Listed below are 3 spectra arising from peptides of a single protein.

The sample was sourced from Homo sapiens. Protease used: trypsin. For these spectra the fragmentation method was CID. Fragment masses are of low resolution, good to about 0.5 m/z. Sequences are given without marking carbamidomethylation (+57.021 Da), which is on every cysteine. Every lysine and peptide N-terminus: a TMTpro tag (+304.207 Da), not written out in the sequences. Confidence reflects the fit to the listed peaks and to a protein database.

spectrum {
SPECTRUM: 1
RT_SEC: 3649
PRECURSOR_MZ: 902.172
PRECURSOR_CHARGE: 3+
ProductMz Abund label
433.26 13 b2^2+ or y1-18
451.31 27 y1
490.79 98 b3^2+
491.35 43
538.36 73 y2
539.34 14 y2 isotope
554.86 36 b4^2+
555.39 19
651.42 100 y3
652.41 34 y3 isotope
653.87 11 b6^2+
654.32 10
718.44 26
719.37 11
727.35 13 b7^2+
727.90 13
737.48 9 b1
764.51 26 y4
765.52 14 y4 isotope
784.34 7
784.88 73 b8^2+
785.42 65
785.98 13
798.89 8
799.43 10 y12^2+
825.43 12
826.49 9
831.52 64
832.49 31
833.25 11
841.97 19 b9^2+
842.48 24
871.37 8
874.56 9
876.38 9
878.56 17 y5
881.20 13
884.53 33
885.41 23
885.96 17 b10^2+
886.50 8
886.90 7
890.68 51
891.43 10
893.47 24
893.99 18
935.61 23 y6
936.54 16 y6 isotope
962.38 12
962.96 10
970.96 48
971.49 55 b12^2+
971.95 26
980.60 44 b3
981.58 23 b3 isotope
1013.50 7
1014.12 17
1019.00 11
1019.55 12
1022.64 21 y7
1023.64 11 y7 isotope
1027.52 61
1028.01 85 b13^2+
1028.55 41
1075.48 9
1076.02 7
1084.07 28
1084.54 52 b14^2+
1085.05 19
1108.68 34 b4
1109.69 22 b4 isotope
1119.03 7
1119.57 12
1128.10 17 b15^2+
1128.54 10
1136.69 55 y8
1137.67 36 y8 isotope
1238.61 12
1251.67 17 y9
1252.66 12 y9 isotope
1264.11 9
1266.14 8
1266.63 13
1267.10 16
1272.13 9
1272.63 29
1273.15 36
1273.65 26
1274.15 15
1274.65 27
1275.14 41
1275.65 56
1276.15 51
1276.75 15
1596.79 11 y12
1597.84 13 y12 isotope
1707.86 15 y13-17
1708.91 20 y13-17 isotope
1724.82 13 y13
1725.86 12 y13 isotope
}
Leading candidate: KQDQPTFDNSGNILSK
Confidence in the match: near certain

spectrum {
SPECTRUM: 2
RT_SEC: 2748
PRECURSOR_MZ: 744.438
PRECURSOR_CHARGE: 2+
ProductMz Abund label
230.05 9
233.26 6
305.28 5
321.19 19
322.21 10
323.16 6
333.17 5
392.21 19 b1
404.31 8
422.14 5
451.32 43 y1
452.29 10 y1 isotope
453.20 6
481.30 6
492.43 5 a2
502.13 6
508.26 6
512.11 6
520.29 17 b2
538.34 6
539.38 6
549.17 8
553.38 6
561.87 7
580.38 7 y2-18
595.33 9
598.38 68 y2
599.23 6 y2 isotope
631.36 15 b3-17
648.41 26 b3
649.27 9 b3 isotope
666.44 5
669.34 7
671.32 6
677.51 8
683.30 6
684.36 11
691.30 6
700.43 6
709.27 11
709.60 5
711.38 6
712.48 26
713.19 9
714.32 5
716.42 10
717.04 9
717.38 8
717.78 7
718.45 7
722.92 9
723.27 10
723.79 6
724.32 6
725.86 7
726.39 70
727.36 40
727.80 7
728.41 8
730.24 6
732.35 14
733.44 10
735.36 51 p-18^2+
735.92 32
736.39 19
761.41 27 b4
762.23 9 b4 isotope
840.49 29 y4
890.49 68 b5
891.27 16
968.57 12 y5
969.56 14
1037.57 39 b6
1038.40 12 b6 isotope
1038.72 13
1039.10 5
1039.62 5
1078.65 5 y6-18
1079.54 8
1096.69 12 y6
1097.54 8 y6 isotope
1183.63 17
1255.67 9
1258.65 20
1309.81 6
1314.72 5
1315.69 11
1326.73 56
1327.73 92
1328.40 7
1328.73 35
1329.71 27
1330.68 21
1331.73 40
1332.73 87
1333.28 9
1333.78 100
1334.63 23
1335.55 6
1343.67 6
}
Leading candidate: SQQLEFK
Confidence in the match: near certain

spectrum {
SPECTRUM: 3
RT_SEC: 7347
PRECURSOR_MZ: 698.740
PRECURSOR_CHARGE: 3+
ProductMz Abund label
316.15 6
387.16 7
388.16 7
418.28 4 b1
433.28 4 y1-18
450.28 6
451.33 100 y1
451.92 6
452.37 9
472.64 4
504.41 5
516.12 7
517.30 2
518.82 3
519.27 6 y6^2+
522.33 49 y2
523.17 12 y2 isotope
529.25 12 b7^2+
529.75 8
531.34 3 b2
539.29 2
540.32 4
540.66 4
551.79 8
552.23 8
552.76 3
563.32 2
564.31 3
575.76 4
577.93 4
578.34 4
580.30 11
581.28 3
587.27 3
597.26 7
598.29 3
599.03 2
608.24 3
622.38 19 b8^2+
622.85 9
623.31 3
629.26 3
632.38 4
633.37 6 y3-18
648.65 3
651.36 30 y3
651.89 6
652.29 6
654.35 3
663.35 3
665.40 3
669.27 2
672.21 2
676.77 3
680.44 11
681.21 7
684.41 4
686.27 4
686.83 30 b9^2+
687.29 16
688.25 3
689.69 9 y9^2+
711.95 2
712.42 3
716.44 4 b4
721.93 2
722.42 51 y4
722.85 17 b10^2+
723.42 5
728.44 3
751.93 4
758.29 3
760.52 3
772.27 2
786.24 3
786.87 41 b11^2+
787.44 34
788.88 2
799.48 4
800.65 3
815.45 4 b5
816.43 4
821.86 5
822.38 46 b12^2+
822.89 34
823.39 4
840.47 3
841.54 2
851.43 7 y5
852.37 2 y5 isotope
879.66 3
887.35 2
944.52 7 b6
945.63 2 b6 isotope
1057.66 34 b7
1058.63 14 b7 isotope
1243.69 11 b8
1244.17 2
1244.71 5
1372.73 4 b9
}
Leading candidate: LIGQVEIWEAEAK
Confidence in the match: near certain

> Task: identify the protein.
Nesprin-2 (SYNE2, Q8WXH0).